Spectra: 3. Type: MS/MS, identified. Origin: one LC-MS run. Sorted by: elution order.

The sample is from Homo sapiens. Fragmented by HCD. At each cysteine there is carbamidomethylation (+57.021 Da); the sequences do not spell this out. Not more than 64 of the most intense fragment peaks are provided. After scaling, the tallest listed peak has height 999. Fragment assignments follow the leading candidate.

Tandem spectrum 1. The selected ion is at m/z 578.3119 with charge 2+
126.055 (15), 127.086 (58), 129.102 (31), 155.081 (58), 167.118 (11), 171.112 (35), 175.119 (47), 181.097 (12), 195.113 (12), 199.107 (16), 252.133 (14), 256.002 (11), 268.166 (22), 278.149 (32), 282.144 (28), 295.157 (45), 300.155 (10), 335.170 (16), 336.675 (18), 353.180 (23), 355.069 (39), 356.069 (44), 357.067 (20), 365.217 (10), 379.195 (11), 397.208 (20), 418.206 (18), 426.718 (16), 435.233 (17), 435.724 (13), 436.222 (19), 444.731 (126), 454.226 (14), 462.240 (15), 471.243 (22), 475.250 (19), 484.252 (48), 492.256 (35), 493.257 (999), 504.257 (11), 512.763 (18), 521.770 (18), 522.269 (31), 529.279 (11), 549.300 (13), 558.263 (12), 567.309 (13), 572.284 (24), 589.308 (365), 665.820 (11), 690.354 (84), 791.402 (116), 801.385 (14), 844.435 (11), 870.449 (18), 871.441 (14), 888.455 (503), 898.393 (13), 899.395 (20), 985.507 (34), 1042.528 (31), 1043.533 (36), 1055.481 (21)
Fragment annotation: 493.26 is y9++, 888.46 is y8+, 589.31 is y5+, 444.73 is y8++, 791.40 is y7+, 690.35 is y6+, 127.09 is GP-CO internal, 155.08 is GP internal, 484.25 is y9-H2O++, 175.12 is y1+, 295.16 is y5++, 1043.53 is y10+ M+1, 492.26 is y4+, 171.11 is b2+, 985.51 is y9+, 1042.53 is y10+, 282.14 is PTT-H2O internal, 572.28 is y5-NH3+, 353.18 is GPPT internal, 268.17 is b3+, 397.21 is PPTT internal, 436.22 is y8-NH3++, 870.45 is y8-H2O+, 521.77 is y10++, 336.68 is y6-H2O++, 512.76 is y10-H2O++, 418.21 is y3-NH3+, 435.23 is y3+, 199.11 is PT internal, 454.23 is PTTPG internal, 252.13 is GPP internal, 549.30 is b6-H2O+, 567.31 is b6+, 435.72 is y8-H2O++, 195.11 is PP internal, 181.10 is PT-H2O internal, 167.12 is PP-CO internal, 365.22 is b4+, 300.16 is PTT internal
Proposed peptides: {"LGPPTTPGPYR": 0.99}

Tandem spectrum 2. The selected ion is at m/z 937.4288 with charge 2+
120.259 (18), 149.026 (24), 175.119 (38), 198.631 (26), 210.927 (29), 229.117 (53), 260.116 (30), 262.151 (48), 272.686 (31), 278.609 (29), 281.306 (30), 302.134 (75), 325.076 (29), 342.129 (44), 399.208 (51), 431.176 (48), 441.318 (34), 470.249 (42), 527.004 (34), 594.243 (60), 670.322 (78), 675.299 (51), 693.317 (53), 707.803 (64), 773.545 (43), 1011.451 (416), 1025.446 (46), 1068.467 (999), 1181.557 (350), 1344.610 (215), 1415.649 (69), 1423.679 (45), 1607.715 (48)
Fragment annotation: 1068.47 is y10+, 1011.45 is y9+, 1181.56 is y11+, 1344.61 is y12+, 670.32 is y6+, 302.13 is TEA internal, 1415.65 is y13+, 229.12 is b2+, 693.32 is b6+, 675.30 is b6-H2O+, 399.21 is y3+, 262.15 is y2+, 431.18 is ETEA internal, 342.13 is PED internal, 470.25 is y4+, 175.12 is y1+
Proposed peptides: {"VETEAYLGPEDEAAHSR": 0.99}

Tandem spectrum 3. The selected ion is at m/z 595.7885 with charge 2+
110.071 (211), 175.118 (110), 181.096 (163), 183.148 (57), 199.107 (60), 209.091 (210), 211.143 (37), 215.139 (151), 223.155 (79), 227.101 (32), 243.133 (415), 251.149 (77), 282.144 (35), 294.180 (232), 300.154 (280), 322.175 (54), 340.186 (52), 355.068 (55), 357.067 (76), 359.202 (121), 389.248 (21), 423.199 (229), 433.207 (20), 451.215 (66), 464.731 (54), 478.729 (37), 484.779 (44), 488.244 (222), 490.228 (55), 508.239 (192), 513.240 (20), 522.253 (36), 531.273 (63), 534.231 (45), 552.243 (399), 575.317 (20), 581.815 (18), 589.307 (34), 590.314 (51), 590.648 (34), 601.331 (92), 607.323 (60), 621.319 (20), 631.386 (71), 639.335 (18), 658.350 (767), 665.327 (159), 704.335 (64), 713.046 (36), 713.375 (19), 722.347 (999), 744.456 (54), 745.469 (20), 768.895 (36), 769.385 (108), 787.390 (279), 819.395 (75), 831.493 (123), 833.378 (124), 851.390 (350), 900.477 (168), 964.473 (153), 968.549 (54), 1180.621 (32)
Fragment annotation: 722.35 is y6+, 658.35 is y6-CH4SO+, 243.13 is LE internal, 552.24 is y4+, 851.39 is y7+, 300.15 is LEG internal, 787.39 is y7-CH4SO+, 423.20 is y3+, 488.24 is y4-CH4SO+, 209.09 is b2-H2O+, 508.24 is b5-H2O+, 900.48 is y8-CH4SO+, 665.33 is y5+, 964.47 is y8+, 215.14 is LE-CO internal, 833.38 is y7-H2O+, 359.20 is y3-CH4SO+, 175.12 is y1+, 601.33 is y5-CH4SO+, 451.22 is b4-H2O+, 704.34 is y6-H2O+, 199.11 is a2+, 183.15 is PL-CO internal, 322.18 is b3-H2O+, 340.19 is b3+, 534.23 is y4-H2O+, 211.14 is PL internal, 282.14 is LEG-H2O internal, 227.10 is b2+, 621.32 is b6-H2O+, 639.34 is b6+
Proposed peptides: {"EPLEGLETM[Oxidation]R": 0.99}